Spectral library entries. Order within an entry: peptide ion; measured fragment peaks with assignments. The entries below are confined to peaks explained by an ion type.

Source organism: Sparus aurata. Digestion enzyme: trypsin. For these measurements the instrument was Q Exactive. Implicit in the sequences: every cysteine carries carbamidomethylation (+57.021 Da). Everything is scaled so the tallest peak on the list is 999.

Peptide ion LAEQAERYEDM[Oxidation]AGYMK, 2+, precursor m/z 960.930
- {136.075, 240} = immonium Y
- {147.112, 338} = y1
- {157.132, 93} = a2
- {185.127, 138} = b2
- {260.142, 61} = y2-H2O
- {278.152, 346} = y2
- {314.170, 43} = b3
- {441.215, 85} = y3
- {498.237, 149} = y4
- {569.273, 35} = y5
- {603.272, 55} = b10^2
- {652.309, 128} = y6-CH4SO
- {676.791, 68} = b11^2
- {716.307, 103} = y6
- {740.823, 59} = b13^2
- {798.402, 73} = b7
- {804.342, 67} = y13^2
- {928.923, 999} = precursor-CH4SO^2
- {1090.514, 114} = b9
- {1205.539, 324} = b10
- {1416.628, 123} = b13-CH4SO
- {1480.634, 149} = b13
- {1579.691, 122} = b14-CH4SO
- {1643.684, 87} = b14
- {1644.692, 116} = b14 isotope
Confidence: 99%

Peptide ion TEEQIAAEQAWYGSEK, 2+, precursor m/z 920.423
- {129.102, 641} = y1-H2O
- {130.085, 367} = y1-NH3
- {136.075, 423} = immonium Y
- {147.112, 999} = y1
- {203.102, 319} = a2
- {231.096, 553} = b2
- {360.138, 209} = b3
- {420.208, 375} = y4
- {470.186, 178} = b4-H2O
- {488.197, 513} = b4
- {583.269, 691} = y5
- {601.281, 196} = b5
- {769.347, 315} = y6
- {840.381, 242} = y7
- {968.442, 276} = y8
- {1097.482, 343} = y9
- {1168.522, 651} = y10
- {1221.544, 228} = y11-H2O
- {1239.558, 741} = y11
- {1352.636, 172} = y12
Confidence: 99%